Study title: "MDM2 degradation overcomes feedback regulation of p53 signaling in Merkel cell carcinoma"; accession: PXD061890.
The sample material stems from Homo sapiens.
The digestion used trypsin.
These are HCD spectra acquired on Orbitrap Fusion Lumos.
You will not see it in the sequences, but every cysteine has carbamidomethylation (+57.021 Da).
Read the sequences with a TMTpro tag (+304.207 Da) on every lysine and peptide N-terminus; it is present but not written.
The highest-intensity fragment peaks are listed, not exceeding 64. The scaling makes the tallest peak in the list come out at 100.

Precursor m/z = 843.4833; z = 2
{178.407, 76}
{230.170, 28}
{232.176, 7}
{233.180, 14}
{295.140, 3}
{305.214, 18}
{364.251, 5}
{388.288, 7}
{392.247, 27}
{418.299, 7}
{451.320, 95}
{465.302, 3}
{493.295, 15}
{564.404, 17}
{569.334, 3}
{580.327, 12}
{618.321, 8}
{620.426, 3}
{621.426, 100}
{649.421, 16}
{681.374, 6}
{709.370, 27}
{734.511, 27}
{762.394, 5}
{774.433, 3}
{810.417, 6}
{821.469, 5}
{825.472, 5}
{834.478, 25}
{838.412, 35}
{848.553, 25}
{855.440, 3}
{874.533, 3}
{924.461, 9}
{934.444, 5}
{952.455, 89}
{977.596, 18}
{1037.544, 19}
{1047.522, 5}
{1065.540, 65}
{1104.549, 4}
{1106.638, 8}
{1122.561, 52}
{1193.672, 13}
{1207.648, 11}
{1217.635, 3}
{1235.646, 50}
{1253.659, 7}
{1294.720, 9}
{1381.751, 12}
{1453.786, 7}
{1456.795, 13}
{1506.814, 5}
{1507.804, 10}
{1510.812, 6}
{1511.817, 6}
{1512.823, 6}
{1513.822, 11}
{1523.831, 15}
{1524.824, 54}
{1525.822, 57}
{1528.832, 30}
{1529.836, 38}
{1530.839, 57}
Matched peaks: 305.214 tag ion; 364.251 a1+; 392.247 b1+; 451.320 y1+; 465.302 a2+; 493.295 b2+; 564.404 y2+; 580.327 b3+; 621.426 y3+; 681.374 a4+; 709.370 b4+; 734.511 y4+; 810.417 a5+; 834.478 p-H2O++; 838.412 b5+; 848.553 y5+; 924.461 a6+; 934.444 b6-H2O+; 952.455 b6+; 977.596 y6+; 1037.544 a7+; 1047.522 b7-H2O+; 1065.540 b7+; 1104.549 b8-H2O+; 1106.638 y7+; 1122.561 b8+; 1193.672 y8+; 1207.648 a9+; 1217.635 b9-H2O+; 1235.646 b9+; 1294.720 y9+
Match: STSEENIGIK
Chance of being right: 0.99
Mods: only the fixed ones
Elemental formula: C60[13C]14H126N14[15N]4O25
Theoretical neutral mass: 1684.9493 Da
Error: +1.7 ppm
Matched intensity: 60%
Cleavages seen: 9 of 9
Protein's organism: Homo sapiens